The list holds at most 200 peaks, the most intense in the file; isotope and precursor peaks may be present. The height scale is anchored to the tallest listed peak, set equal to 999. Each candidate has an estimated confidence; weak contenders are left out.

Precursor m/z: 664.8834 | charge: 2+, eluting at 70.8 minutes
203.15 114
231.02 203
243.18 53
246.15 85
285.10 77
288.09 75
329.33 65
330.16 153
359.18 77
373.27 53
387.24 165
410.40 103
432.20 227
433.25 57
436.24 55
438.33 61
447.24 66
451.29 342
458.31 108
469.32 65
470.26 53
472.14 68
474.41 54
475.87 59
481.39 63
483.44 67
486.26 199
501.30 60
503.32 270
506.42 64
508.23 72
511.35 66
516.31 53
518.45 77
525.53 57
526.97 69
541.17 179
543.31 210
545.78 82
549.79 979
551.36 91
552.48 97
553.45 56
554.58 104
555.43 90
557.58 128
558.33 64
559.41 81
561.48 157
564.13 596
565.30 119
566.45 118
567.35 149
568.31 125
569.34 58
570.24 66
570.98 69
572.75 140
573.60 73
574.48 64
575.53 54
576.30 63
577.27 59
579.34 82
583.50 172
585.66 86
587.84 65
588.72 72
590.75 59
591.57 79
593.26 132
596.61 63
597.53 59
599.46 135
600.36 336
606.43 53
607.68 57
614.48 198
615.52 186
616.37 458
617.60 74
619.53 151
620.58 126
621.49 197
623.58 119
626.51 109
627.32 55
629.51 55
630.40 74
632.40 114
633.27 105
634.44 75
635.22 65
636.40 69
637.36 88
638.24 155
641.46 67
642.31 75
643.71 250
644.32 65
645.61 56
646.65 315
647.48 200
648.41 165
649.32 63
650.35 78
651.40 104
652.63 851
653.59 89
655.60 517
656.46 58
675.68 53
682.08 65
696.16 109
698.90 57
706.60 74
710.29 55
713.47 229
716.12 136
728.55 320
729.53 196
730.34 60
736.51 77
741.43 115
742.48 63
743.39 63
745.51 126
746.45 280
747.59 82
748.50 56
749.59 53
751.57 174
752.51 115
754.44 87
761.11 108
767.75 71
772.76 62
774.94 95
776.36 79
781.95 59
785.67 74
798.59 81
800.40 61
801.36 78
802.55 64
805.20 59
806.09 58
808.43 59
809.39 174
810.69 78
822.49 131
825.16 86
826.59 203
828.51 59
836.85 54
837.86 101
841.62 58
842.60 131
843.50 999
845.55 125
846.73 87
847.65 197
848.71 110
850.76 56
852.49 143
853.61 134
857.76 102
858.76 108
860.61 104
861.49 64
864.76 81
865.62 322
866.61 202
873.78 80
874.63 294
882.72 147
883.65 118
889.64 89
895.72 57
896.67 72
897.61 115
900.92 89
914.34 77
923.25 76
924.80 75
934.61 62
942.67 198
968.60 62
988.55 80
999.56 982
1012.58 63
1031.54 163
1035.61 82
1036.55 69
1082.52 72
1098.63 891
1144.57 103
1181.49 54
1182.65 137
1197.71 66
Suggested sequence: MVVGVNILADAVK (confidence 0.99)
Molecular formula: C59H105N15O17S
Share of listed intensity explained: 29%
Cleavages seen: 12 of 12
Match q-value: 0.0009
Precursor neutral mass: 1327.752 Da
Matched peaks: 843.50 = y8, 999.56 = y10, 549.79 = y11(2+), 1098.63 = y11, 655.60 = prec-18(2+), 616.37 = y6, 600.36 = b6, 503.32 = y5, 713.47 = b7, 432.20 = y4, 231.02 = b2, 486.26 = b5, 942.67 = y9, 387.24 = b4, 330.16 = b3, 1182.65 = b12, 897.61 = b9, 203.15 = a2, 458.31 = a5, 246.15 = y2, 359.18 = a4, 1197.71 = y12, 1012.58 = b10, 433.25 = y4 iso1

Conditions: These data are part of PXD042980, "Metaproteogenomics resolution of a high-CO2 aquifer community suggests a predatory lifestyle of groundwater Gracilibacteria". The sample: organism: groundwater microbial community; material: filtered groundwater biomass; setting: high-CO2 cold-water geyser groundwater; extract: SDS protein extract, in-gel tryptic digest. Protease used: trypsin. Tandem mass spectra were obtained on LTQ Orbitrap Elite by means of CID fragmentation. Fragment m/z values are accurate only to about 0.5.